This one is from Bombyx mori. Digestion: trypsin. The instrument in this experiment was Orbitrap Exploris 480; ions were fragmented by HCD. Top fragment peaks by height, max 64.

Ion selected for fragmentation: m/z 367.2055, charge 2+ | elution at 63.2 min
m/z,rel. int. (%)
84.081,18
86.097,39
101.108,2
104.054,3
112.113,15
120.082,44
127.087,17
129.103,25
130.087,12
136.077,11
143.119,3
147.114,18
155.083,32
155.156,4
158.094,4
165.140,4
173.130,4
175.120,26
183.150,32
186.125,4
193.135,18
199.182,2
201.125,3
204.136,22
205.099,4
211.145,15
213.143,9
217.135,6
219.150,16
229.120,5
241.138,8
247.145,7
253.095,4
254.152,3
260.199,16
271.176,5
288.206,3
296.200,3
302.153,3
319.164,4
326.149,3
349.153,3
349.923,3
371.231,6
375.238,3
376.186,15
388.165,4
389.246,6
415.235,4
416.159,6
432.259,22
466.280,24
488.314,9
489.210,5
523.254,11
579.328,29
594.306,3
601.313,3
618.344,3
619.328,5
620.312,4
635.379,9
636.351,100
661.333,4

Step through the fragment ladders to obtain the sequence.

Precursor neutral mass is 732.396 Da (m/z 367.2055, charge state 2+).

y ions, from the C-terminus, starting at water plus a proton (19.018):
y1 175.120: +156.102 = R
y2 288.206: +113.086 = L/I
y3 375.238: +87.032 = S
y4 432.259: +57.021 = G
y5 579.328: +147.069 = F
y6 636.351: +57.023 = G
Intact peptide (MH+) less the final y ion: 97.05 = P

We read the b series from the N-terminus, starting from a proton (1.007):
b2 155.083: +154.076 = a gap that fits G + P (order open)
b3 302.153: +147.070 = F

Spectrum assigned to PGFGSIR (calc. 732.392 Da). Note that the steps do not separate L from I.

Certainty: secure
Peaks accounted for: {"L/I immonium": 86.097, "F immonium": 120.082, "a2": 127.087, "b2": 155.083, "y1-17": 158.094, "internal SI-28": 173.130, "y1": 175.120, "internal SI": 201.125, "internal GF": 205.099, "y2-17": 271.176, "y2": 288.206, "b3": 302.153, "internal GFGS": 349.153, "y3": 375.238, "y4-17": 415.235, "y4": 432.259, "y5": 579.328, "y6-18": 618.344, "y6-17": 619.328, "y6": 636.351}